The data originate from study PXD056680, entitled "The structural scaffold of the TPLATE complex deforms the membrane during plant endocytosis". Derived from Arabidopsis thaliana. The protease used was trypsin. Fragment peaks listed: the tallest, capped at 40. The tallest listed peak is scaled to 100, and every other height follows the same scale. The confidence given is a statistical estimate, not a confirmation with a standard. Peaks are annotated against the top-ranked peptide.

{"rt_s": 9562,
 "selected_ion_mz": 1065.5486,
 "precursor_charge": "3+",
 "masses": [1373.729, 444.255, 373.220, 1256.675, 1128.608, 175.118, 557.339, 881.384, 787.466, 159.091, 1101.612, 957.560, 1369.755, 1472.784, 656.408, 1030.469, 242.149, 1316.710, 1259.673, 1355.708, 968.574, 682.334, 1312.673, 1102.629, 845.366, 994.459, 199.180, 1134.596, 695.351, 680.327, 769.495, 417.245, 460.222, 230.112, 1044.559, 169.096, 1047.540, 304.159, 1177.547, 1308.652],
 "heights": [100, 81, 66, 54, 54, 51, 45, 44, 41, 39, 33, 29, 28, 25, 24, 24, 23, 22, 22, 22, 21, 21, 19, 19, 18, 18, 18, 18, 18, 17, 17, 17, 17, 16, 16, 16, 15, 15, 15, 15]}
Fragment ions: 169.096 (int(AP)); 175.118 (y1); 230.112 (b2); 242.149 (int(LQ)); 373.220 (y3); 444.255 (y4); 460.222 (b4-H2O); 557.339 (y5); 656.408 (y6); 769.495 (y7); 881.384 (b8); 968.574 (y9); 994.459 (b9); 1128.608 (y10); 1256.675 (y11); 1369.755 (y12)
Suggested sequence: (+57.02)-TATFC(+57.02)SGVLQQLDFSLIQC(+57.02)QALVLAPTR
Match confidence: less likely